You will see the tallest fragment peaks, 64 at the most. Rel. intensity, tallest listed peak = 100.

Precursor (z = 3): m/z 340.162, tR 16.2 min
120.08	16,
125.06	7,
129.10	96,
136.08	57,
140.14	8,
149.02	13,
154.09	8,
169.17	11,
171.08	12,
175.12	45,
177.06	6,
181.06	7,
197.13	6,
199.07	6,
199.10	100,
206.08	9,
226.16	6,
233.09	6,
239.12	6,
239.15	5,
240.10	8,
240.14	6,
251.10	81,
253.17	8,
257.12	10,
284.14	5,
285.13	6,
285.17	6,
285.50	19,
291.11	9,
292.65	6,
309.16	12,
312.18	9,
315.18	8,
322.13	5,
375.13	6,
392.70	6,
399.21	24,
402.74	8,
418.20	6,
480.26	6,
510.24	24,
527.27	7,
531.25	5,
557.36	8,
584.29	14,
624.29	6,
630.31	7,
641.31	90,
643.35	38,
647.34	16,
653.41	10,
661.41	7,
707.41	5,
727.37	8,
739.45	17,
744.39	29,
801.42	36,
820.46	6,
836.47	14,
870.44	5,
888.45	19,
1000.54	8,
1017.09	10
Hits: {"DYVGGQSHR": "high, 99%"}
Elemental formula: C42H63N15O15
Monoisotopic mass: 1017.4628 Da
Share of listed intensity explained: 34%
Cleavages seen: 6 of 8
Source protein: E3 ubiquitin-protein ligase RBBP6 (RBBP6, Q7Z6E9)
Location: 882-890
Residues the ladder does not order: D1-V3
Fragment annotation: 175.12 -> y1+, 312.18 -> y2+, 399.21 -> y3+, 527.27 -> y4+, 584.29 -> y5+, 292.65 -> y5++, 641.31 -> y6+, 510.24 -> y4-NH3+, 284.14 -> y5-NH3++, 624.29 -> y6-NH3+, 251.10 -> a2+, 136.08 -> imm(Y)

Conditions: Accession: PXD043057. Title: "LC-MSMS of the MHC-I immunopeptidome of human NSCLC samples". Sampled organism(s): Homo sapiens. Recorded for this sample: material: lung tumor tissue; clinical group: non-small cell lung carcinoma; extract: MHC class I immunoprecipitation (W6/32), eluted peptides. No digest: the peptides were measured without adding a protease. Mass spectrometer: orbitrap.